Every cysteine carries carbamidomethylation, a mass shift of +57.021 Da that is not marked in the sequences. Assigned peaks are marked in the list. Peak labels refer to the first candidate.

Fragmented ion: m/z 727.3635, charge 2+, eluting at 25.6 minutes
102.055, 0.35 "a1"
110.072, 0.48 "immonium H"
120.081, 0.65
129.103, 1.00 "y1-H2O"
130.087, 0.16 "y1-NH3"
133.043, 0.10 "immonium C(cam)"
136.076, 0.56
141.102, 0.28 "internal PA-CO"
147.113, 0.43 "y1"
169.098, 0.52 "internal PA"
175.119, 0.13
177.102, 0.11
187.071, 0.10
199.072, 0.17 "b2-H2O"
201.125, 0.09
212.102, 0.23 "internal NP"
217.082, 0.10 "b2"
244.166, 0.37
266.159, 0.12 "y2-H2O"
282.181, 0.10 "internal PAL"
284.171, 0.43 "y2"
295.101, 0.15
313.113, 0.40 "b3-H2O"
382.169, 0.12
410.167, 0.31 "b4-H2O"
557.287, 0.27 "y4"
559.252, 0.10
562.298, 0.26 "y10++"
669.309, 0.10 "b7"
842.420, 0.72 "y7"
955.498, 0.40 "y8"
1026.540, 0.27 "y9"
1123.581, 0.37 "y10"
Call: ESNPALGIDCLHK, probability 0.99
Modified residues: only the fixed ones
Molecular formula: C61H100N18O21S
Precursor error: +6.4 ppm
Intensity explained: 76%
Bond coverage: 9 of 12
Organism: Mus musculus
Order not fixed by the main ion series: E1-S2, I8-D9, C10-L11

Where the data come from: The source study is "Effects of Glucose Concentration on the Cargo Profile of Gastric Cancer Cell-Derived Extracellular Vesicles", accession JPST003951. The sample was obtained from Mus musculus. Sample conditions: strain: GAN-KP gastric cancer cells; material: extracellular vesicles from conditioned medium. The proteins had been digested by trypsin. Instrument for these spectra: Q Exactive.